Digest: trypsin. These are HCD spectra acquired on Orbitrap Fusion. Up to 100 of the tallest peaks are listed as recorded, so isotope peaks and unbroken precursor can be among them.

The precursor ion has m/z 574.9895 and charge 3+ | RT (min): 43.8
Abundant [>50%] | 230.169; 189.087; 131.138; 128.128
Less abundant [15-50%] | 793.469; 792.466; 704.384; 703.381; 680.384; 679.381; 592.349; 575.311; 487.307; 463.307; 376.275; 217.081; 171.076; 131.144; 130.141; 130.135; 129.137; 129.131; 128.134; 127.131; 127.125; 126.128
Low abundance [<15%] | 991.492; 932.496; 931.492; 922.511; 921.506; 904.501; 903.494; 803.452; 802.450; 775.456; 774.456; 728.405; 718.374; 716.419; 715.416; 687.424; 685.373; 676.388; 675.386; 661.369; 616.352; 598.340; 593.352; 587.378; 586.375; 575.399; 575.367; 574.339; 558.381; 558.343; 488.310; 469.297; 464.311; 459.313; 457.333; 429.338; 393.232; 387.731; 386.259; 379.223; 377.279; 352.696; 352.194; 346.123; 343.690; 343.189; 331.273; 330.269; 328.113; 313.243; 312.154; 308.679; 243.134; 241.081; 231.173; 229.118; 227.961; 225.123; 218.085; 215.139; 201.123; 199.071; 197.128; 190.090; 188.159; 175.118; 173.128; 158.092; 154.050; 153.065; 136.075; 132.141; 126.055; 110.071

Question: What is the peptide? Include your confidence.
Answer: SEEK(tmt)VELSESK(tmt), 99%

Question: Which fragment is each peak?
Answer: whole tag 230.169; reporter 131.138; reporter 128.128; a2 189.087; y2 463.307; y4 679.381; b2 217.081; reporter 129.131; internal EK(tmt) 487.307; reporter 127.131; reporter 126.128; b4 703.381; y3 592.349; y4 isotope 680.384; y1 376.275; y5 792.466; reporter 128.134; reporter 127.125; reporter 129.137; reporter 130.141; reporter 131.144; b4 isotope 704.384; reporter 130.135; y5 isotope 793.469; y2 isotope 464.311; internal EK(tmt) isotope 488.310; b4 2+ 352.194; internal EK(tmt)V 586.375; whole tag isotope 231.173; internal EEK(tmt)V 715.416; internal EL-CO 215.139; internal VE 229.118; b6 isotope 932.496; y3 isotope 593.352; b2-H2O 199.071; b6 931.492; b4 2+ isotope 352.696; internal LS 201.123; a4 675.386; y5-H2O 774.456; y6 isotope 922.511; y6-H2O isotope 904.501; internal EEK(tmt)V isotope 716.419; y6-H2O 903.494; b4-H2O 2+ 343.189; internal EK(tmt)V isotope 587.378; y5-H2O isotope 775.456; y6 921.506; b5 802.450; a2 isotope 190.090; internal EEK(tmt)-H2O 598.340; internal EEK(tmt) 616.352; a4 isotope 676.388; y1 isotope 377.279; b3 346.123; internal K(tmt)V-CO 429.338; reporter isotope 132.141; y3-H2O 574.339; b2 isotope 218.085; internal K(tmt)V 457.333; b3-H2O 328.113; y4-H2O 661.369; b4-H2O 2+ isotope 343.690; y5-H2O 2+ 387.731; b4-H2O 685.373; internal EL 243.134; internal EL-H2O 225.123; internal LS-CO 173.128; internal EK(tmt)-H2O 469.297; internal EK(tmt)-CO 459.313

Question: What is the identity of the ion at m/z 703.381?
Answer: The annotation at m/z 703.381 is b4, which stands for the first 4 residues (SEEK), charge 1+.